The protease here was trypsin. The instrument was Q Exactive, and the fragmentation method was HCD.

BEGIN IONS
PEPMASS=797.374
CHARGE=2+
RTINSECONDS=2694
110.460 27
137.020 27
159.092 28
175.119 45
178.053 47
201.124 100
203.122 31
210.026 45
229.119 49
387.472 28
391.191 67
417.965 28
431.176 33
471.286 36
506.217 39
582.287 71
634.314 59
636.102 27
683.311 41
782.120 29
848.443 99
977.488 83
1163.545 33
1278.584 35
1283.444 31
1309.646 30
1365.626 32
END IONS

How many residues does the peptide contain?
Number of residues: 13.

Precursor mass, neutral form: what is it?
A neutral mass of 1592.733 Da follows from (m/z − 1.00728) × 2.

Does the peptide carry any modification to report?
No modification to report.

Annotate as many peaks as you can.
159.092	imm. W
175.119	y1
201.124	a2
229.119	b2
391.191	y3
431.176	b4
506.217	y4
582.287	y9^2+
634.314	y5
683.311	y11^2+
848.443	y7
977.488	y8
1278.584	y10
1365.626	y11

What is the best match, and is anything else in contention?
DLSDWETLKDSER
Confidence: 99%

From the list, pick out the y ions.
y1, y3, y4, y5, y7, y8, y9, y10 and y11.

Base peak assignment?
m/z 201.124 = a2; the first 2 residues (DL), charge 1+, minus CO.

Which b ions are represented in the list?
b2 and b4.